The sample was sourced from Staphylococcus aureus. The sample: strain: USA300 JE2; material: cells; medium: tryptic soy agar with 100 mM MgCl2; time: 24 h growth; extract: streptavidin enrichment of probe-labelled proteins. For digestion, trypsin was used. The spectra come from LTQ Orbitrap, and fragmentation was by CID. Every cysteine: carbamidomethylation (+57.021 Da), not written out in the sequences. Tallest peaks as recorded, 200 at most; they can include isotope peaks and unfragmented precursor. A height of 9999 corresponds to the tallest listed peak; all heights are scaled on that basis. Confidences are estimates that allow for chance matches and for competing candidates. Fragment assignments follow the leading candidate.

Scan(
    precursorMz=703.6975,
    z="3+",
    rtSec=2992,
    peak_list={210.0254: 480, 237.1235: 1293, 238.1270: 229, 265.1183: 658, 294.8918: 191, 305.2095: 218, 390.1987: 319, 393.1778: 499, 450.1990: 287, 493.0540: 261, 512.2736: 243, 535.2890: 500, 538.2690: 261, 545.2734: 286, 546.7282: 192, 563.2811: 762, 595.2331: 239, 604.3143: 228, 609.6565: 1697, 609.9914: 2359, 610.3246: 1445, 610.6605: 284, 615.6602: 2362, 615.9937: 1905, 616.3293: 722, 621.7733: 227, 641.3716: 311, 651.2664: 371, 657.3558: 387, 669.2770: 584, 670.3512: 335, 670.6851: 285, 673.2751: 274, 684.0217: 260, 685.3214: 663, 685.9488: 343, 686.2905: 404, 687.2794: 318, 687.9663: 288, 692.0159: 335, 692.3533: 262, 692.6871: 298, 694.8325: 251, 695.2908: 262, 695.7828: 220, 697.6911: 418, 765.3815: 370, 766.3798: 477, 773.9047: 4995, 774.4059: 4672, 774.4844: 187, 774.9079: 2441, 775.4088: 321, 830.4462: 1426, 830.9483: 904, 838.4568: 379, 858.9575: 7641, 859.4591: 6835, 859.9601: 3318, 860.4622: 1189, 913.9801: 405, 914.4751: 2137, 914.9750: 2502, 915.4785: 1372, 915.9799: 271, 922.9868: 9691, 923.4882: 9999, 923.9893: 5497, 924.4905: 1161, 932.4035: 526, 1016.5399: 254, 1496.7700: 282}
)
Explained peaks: 923.4882 y16++ isotope | 922.9868 y16++ | 858.9575 y15++ | 859.4591 y15++ isotope | 923.9893 y16++ 2nd isotope | 773.9047 y13++ | 774.4059 y13++ isotope | 859.9601 y15++ 2nd isotope | 914.9750 y16-NH3++ isotope | 774.9079 y13++ 2nd isotope | 615.6602 y16+++ | 914.4751 y16-NH3++ | 615.9937 y16+++ isotope | 830.4462 y14++ | 915.4785 y16-NH3++ 2nd isotope | 237.1235 a2 | 860.4622 y15++ 3rd isotope | 924.4905 y16++ 3rd isotope | 830.9483 y14++ isotope | 563.2811 b5 | 616.3293 y16+++ 2nd isotope | 265.1183 b2 | 535.2890 a5 | 393.1778 b3 | 697.6911 p-H2O+++ | 913.9801 y16-H2O++ | 838.4568 y7 | 775.4088 y13++ 3rd isotope | 450.1990 b4 | 545.2734 b5-H2O | 915.9799 y16-NH3++ 3rd isotope | 238.1270 a2 isotope
Assignment: TYQGIFSFDVLGLQDIHR
Confidence in the match: 0.90
Modifications: none
Formula: C97H145N25O28
Calculated mass: 2108.0691 Da
Backbone bonds with an ion: 5 of 17
Order taken from the database: T1-Y2, F6-L11, G12-R18